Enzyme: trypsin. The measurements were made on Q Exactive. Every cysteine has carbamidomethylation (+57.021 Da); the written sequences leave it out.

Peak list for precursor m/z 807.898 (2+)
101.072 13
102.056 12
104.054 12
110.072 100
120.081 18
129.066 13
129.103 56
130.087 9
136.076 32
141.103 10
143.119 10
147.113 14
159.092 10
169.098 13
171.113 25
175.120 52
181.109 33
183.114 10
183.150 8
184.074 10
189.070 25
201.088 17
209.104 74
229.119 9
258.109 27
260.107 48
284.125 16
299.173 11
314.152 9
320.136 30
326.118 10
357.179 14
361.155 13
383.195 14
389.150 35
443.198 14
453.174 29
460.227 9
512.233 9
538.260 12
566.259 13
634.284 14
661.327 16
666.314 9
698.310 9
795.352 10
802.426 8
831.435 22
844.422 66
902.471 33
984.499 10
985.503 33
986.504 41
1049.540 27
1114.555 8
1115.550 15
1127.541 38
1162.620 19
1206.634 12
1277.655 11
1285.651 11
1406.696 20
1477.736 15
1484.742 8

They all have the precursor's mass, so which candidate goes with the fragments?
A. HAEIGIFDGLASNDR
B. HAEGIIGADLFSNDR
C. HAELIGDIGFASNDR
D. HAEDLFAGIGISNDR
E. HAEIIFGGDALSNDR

D fits best. Compare the matched b and y ions: 5 for A, 5 for B, 5 for C, 12 for D and 5 for E.

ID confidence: very high, 99%
Peak identities:
m/z 102.056: imm(E)
m/z 110.072: imm(H)
m/z 120.081: imm(F)
m/z 175.120: y1
m/z 181.109: a2
m/z 209.104: b2
m/z 299.173: AGIG internal
m/z 320.136: b3-H2O
m/z 453.174: b4
m/z 538.260: a5
m/z 566.259: b5
m/z 661.327: y6
m/z 831.435: y8
m/z 902.471: y9
m/z 1049.540: y10
m/z 1162.620: y11
m/z 1277.655: y12
m/z 1406.696: y13
m/z 1477.736: y14